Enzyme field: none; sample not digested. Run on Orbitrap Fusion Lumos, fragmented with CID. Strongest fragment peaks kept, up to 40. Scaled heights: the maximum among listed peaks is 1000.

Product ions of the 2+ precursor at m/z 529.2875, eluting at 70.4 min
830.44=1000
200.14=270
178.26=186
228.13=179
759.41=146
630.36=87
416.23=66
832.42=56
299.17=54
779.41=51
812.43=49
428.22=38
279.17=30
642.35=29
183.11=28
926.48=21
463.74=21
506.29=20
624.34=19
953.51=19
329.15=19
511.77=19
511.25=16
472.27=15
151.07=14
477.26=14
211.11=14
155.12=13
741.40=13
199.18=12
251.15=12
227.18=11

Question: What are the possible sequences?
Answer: NIAETLHFL
How sure: 99%
Next best: none close

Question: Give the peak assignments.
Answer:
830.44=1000 y7
200.14=270 a2
178.26=186 none
228.13=179 b2
759.41=146 y6
630.36=87 y5
416.23=66 y3
832.42=56 none
299.17=54 b3
779.41=51 b7
812.43=49 y7-H2O
428.22=38 b4
279.17=30 y2
642.35=29 b6
183.11=28 none
926.48=21 b8
463.74=21 b8++
506.29=20 none
624.34=19 b6-H2O
953.51=19 none
329.15=19 none
511.77=19 none
511.25=16 b5-H2O
472.27=15 y8++
151.07=14 none
477.26=14 none
211.11=14 b2-NH3
155.12=13 none
741.40=13 y6-H2O
199.18=12 none
251.15=12 LH internal
227.18=11 none